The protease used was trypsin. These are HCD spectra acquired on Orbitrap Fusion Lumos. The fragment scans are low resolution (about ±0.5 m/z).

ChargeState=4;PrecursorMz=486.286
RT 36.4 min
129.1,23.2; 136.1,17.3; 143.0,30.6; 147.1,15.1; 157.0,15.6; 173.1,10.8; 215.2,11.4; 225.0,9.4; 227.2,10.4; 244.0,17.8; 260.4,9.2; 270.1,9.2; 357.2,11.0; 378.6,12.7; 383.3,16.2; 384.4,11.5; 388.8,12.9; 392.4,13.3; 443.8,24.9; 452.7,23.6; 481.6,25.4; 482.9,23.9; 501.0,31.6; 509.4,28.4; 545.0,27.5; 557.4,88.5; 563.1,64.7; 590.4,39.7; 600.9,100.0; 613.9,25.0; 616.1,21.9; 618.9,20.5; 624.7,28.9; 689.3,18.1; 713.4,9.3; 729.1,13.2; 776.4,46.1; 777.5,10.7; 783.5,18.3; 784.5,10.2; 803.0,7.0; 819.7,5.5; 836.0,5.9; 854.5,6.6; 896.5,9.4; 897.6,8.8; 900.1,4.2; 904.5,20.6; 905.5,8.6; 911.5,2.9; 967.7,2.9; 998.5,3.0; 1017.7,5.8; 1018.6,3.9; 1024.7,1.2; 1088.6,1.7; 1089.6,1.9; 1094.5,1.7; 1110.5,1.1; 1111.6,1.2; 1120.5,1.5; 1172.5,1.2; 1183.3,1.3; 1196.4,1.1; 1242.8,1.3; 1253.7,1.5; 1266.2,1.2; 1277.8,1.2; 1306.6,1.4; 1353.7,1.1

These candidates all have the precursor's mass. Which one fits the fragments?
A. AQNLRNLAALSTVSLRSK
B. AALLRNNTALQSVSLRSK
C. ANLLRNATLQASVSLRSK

B (AALLRNNTALQSVSLRSK).

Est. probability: 0.99
Identified fragments:
ion	m/z
b2	143.0
y1	147.1
y7^2	388.8
y8^2	452.7
y9^2	509.4
y10^2	545.0
y15^3	563.1
y5	590.4
y16^3	600.9
y17^3	624.7
y6	689.3
y7	776.4
y7 13C	777.5
b8	854.5
y8	904.5
y8 13C	905.5
y9	1017.7
y9 13C	1018.6
y10	1088.6
b12	1253.7